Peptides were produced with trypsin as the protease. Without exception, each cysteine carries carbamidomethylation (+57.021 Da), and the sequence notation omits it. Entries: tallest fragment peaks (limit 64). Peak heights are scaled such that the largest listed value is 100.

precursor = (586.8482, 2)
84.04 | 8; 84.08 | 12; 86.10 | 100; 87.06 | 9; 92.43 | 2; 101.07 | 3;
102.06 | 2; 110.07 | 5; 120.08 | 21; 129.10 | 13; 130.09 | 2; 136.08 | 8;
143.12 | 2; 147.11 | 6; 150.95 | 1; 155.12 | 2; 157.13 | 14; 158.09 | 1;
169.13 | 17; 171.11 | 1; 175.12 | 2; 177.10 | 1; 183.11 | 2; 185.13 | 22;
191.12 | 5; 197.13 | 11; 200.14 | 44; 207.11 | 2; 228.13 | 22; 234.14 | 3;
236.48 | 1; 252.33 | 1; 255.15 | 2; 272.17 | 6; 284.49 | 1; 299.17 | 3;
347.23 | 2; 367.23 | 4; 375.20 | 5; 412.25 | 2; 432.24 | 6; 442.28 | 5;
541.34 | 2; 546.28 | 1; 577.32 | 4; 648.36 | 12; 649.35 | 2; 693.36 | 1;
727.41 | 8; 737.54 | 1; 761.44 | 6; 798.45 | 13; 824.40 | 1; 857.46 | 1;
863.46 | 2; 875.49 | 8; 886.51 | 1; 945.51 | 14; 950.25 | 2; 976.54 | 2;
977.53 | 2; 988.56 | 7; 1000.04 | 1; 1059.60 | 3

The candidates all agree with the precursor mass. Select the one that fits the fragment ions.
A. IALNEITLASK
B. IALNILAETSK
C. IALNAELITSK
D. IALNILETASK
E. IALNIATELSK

Option E: IALNIATELSK.

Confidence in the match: 99%
Matched peaks:
84.04 → imm(E-H2O)
84.08 → imm(K-NH3)
86.10 → imm(L/I)
87.06 → imm(N)
102.06 → imm(E)
129.10 → y(1)-H2O
130.09 → y(1)-NH3
147.11 → y(1)
157.13 → a(2)
185.13 → b(2)
200.14 → int. LN-CO
228.13 → int. LN
234.14 → y(2)
299.17 → int. ALN
347.23 → y(3)
412.25 → b(4)
577.32 → y(5)
648.36 → y(6)
761.44 → y(7)
857.46 → y(8)-H2O
875.49 → y(8)
988.56 → y(9)
1059.60 → y(10)